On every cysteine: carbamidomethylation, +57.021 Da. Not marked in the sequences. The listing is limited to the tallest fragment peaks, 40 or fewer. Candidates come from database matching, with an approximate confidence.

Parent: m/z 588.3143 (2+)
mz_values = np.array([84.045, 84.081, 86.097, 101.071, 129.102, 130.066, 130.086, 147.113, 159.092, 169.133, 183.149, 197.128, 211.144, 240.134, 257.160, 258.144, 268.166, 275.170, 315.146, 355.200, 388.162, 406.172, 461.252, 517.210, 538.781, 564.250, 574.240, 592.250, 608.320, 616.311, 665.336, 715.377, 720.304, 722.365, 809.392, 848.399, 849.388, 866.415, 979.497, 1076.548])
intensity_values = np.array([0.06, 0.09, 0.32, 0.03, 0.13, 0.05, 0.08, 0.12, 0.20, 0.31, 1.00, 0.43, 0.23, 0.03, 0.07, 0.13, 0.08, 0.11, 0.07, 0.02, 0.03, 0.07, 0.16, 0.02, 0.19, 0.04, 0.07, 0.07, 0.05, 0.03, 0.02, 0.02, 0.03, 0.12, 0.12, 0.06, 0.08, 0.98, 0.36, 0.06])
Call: VPIGSGGFWQK (99%)
Modified residues: none
Chemical formula: C56H82N14O14
Calculated mass: 1174.6135 Da
Backbone bonds with an ion: 10 of 10
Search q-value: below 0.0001
From protein: GH16 domain-containing protein (DPMN_188878, A0A9D4DRI8)
Location: 375-385
Taxon: Dreissena polymorpha
Observed mass: 1174.614 Da
Order not shown by the fragments: none
Identified fragments:
imm(Q-17): 84.05
imm(K-17): 84.08
imm(L/I): 86.10
imm(Q): 101.07
y1-18: 129.10
y1-17: 130.09
y1: 147.11
imm(W): 159.09
a2: 169.13
int. PI-28: 183.15
b2: 197.13
int. PI: 211.14
y2-18: 257.16
y2-17: 258.14
int. PIG: 268.17
y2: 275.17
int. WQ: 315.15
int. PIGS: 355.20
y3: 461.25
y10^2: 538.78
y4: 608.32
y5: 665.34
b8: 715.38
y6: 722.37
y7: 809.39
y8-18: 848.40
y8-17: 849.39
y8: 866.42
y9: 979.50
y10: 1076.55

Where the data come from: Organism of origin: Dreissena polymorpha. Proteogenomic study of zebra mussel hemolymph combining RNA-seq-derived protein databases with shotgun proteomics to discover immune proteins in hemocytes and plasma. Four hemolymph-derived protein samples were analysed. Digestion of the proteins employed trypsin. Spectrometer: Q Exactive.